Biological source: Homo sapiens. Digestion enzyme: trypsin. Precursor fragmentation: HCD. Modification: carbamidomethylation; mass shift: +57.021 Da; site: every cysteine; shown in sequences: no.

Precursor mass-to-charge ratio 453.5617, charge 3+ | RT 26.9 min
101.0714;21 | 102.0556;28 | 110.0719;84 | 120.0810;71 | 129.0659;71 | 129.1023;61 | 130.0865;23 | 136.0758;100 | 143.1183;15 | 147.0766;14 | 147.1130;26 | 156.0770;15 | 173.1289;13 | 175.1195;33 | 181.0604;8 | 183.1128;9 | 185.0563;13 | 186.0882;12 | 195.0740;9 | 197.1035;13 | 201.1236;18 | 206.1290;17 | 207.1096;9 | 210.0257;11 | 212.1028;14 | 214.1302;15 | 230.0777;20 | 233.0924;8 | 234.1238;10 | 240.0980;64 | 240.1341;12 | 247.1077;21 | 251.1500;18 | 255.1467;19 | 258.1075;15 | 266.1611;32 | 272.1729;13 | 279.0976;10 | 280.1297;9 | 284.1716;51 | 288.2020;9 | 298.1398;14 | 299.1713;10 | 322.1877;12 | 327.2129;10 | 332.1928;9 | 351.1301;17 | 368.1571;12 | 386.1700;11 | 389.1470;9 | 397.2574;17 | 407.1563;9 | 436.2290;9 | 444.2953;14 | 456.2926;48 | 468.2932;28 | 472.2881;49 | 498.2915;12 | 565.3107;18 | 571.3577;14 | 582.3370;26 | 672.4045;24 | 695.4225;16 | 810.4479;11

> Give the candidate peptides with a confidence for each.
(ac)-SQQYDLNALHK [confident, 99%]

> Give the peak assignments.
101.0714 [imm. Q] | 102.0556 [a1] | 110.0719 [imm. H] | 129.1023 [y1-H2O] | 130.0865 [y1-NH3] | 136.0758 [imm. Y] | 147.1130 [y1] | 240.0980 [b2-H2O] | 258.1075 [b2] | 266.1611 [y2-H2O] | 284.1716 [y2] | 299.1713 [internal LNA] | 322.1877 [internal ALH] | 368.1571 [b3-H2O] | 386.1700 [b3] | 397.2574 [y3] | 407.1563 [internal QYD] | 436.2290 [internal NALH] | 468.2932 [y4] | 565.3107 [y5-NH3] | 582.3370 [y5] | 695.4225 [y6] | 810.4479 [y7]

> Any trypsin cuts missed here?
No missed sites.

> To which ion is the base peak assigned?
Ion imm. Y is the peak at m/z 136.0758: the immonium ion of tyrosine.